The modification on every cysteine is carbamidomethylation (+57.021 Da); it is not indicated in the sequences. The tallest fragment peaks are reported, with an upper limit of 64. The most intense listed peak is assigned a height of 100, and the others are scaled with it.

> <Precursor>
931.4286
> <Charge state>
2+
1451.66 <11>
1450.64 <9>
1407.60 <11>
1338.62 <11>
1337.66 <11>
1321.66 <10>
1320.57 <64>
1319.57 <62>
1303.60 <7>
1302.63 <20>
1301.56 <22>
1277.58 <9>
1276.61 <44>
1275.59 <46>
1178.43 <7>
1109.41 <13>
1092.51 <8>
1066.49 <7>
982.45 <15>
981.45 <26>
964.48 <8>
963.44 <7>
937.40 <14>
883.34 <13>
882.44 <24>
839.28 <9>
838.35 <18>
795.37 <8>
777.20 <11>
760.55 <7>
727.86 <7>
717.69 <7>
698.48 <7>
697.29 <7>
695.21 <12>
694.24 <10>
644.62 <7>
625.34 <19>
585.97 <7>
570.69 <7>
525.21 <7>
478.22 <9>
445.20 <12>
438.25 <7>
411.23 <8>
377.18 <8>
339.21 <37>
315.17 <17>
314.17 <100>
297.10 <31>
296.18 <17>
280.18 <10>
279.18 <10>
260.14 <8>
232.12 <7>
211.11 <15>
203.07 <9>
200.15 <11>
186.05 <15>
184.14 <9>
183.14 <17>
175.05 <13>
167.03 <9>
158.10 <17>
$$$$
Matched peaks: 175.05 [y1 +R], 377.18 [y3 +TT], 478.22 [y4 +T], 625.34 [y5 +F], 1320.57 [y11], 186.05 [b2 +NA], 314.17 [b3 +Q], 445.20 [b4 +M], 694.24 [y6-H3PO4], 795.37 [y7-H3PO4], 963.44 [y8-NH3], 981.45 [y9-H3PO4], 1109.41 [y10-H3PO4], 1319.57 [y12-H3PO4], 1450.64 [y13-H3PO4], 296.18 [b3-H2O], 297.10 [b3-NH3], 525.21 [b5-NH3], 158.10 [a2 or y1-NH3], 882.44 [b8 or y8-H3PO4], 982.45 [y9-H3PO4 13C], 1321.66 [y11 13C]
Peptide candidates:
  NAQMPLQVSTS[Phospho]FTTTR, moderate, 70%
  NAQMPLQVST[Phospho]SFTTTR, very low, 30%
The peaks do not settle the modification site.
Precursor neutral mass: 1860.843 Da

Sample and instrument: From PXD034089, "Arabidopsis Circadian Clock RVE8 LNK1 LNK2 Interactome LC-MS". The sample was obtained from Arabidopsis thaliana. The sample: material: seedlings; medium: half-strength Murashige and Skoog agar with 1% sucrose; setting: 12 h light:12 h dark, 22 °C; treatment: RVE8-HFC bait; genotype: RVE8p::RVE8-HFC in rve8-1 mutant; time: ZT9. The instrument in this experiment was Orbitrap Fusion Lumos. The fragment scans are low resolution (about ±0.5 m/z).